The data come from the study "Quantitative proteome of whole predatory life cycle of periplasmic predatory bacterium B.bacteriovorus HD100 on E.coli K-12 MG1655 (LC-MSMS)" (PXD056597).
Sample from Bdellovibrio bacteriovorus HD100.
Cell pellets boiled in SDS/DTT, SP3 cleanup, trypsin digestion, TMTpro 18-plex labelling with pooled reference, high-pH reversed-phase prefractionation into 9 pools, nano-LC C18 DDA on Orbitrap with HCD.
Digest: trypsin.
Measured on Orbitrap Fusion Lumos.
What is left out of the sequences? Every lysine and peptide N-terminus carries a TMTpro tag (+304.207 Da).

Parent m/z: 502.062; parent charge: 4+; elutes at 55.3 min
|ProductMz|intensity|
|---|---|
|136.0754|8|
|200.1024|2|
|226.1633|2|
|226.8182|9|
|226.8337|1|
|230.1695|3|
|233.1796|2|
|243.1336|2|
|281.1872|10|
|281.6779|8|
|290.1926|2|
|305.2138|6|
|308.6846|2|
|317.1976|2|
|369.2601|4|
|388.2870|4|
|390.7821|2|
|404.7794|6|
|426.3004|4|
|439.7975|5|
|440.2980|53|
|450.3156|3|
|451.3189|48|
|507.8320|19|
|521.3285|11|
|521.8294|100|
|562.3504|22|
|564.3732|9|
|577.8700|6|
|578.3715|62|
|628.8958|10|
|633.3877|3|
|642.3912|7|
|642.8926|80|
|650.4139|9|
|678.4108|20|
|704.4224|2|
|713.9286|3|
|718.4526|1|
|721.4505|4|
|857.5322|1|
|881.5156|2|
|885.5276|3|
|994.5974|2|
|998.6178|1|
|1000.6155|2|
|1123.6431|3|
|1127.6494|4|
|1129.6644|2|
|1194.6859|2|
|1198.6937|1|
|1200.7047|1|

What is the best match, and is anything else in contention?
KAAYLEAAQK
Posterior probability: 99%

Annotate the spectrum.
136.0754,Imm-Y
200.1024,int(AQ)
226.1633,y1²⁺
243.1336,int(LE)
281.6779,y2-NH3²⁺
290.1926,y2²⁺
305.2138,intact tag
317.1976,y3-NH3²⁺
369.2601,b1²⁺
404.7794,b2²⁺
440.2980,b3²⁺
451.3189,y1
521.8294,b4²⁺
562.3504,y2-NH3
578.3715,b5²⁺
633.3877,y3-NH3
642.8926,b6²⁺
650.4139,y3
678.4108,b7²⁺
704.4224,y4-NH3
713.9286,b8²⁺
721.4505,y4

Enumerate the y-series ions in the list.
y1, y2, y3 and y4.

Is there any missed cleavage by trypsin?
Number missed: 1, directly after K1.

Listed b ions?
b1, b2, b3, b4, b5, b6, b7 and b8.

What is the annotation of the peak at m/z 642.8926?
m/z 642.8926 represents b6²⁺, namely the first 6 residues (KAAYLE), charge 2+.